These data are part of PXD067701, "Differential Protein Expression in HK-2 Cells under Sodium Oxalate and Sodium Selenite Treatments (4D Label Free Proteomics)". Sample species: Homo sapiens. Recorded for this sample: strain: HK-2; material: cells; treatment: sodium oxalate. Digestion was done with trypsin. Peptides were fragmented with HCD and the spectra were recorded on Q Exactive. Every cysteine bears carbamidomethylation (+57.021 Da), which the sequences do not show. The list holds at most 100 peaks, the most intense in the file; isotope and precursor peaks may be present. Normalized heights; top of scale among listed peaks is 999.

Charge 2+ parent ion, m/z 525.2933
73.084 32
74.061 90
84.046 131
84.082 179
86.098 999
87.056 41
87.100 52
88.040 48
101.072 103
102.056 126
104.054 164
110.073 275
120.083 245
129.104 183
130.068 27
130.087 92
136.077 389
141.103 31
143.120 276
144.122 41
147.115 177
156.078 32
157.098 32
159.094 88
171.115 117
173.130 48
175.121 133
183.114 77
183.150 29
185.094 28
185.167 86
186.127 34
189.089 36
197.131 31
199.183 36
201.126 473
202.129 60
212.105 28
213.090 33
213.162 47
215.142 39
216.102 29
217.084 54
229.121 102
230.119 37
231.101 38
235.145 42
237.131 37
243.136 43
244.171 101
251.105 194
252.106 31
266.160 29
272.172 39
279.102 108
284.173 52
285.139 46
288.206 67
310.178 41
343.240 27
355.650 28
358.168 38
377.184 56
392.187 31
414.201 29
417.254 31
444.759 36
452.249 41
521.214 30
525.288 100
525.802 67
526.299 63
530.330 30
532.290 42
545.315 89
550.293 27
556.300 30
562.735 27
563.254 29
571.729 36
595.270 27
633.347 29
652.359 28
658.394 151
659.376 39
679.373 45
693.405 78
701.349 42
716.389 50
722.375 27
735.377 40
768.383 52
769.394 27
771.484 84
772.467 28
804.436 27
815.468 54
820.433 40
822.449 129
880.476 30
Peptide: DYIIQELR 80% or something else 20%
Precursor neutral mass: 1048.572 Da
Fragment matches: E-H2O immonium (84.046), L/I immonium (86.098), L/I immonium 13C (87.100), a1 (88.040), Q immonium (101.072), E immonium (102.056), Y immonium (136.077), y1 (175.121), a2 (251.105), a2 13C (252.106), b2 (279.102), y2 (288.206), b3 (392.187), y3 (417.254), y4 (545.315), y5 (658.394), y6 (771.484)